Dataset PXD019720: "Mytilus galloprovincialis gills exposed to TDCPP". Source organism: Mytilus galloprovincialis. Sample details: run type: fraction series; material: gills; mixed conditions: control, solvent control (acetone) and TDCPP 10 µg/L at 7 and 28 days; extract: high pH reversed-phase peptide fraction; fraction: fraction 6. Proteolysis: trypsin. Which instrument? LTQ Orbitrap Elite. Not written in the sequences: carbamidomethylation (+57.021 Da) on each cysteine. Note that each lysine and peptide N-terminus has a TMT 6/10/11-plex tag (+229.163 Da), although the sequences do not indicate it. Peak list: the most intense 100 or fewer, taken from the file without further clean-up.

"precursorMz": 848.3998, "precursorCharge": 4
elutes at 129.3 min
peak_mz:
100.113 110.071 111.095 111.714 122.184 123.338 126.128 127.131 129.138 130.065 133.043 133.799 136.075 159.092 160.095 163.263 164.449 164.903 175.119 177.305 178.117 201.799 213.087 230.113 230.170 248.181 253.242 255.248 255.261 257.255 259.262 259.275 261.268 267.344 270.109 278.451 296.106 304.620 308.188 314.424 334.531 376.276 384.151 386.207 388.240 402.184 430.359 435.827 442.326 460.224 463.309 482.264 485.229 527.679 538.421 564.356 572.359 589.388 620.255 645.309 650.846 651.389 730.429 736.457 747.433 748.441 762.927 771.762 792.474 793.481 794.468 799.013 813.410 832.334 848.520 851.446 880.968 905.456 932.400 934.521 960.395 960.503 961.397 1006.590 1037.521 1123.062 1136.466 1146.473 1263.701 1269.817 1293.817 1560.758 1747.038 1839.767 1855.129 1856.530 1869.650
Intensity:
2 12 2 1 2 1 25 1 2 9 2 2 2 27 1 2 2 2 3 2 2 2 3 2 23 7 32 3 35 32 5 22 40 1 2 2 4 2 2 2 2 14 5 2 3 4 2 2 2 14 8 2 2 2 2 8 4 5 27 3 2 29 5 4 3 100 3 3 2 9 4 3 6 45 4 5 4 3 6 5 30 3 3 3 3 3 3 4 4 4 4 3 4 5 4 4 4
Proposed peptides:
1) DDCPDQWSQYKDHCYWPSTSK (0.99)
Elemental formula: C141[13C]12H219N34[15N]3O46S2
Precursor mass error: +0.3 ppm
Intensity explained: 52%
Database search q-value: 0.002
From protein: C-type lectin domain-containing protein (AM593_10450, A0A3L5TS86)
Species: Mytilus galloprovincialis
Measured neutral mass: 3389.570 Da
Residues whose order the peaks leave open: D1-D2, P4-D5, S8-Y15
Peak annotations: 376.276 is y1 | 463.309 is y2 | 564.356 is y3 | 651.389 is y4 | 748.441 is y5 | 934.521 is y6 | 1123.062 is y14++ | 460.224 is b2 | 620.255 is b3 | 832.334 is b5 | 960.395 is b6 | 1146.473 is b7 | 730.429 is y5-H2O | 932.400 is a6 | 213.087 is int. PD | 110.071 is immonium H | 133.043 is immonium C(cam) | 136.075 is immonium Y | 159.092 is immonium W | 230.170 is tag ion | 126.128 is reporter | 127.131 is reporter | 129.138 is reporter | 160.095 is immonium W 13C | 961.397 is b6 13C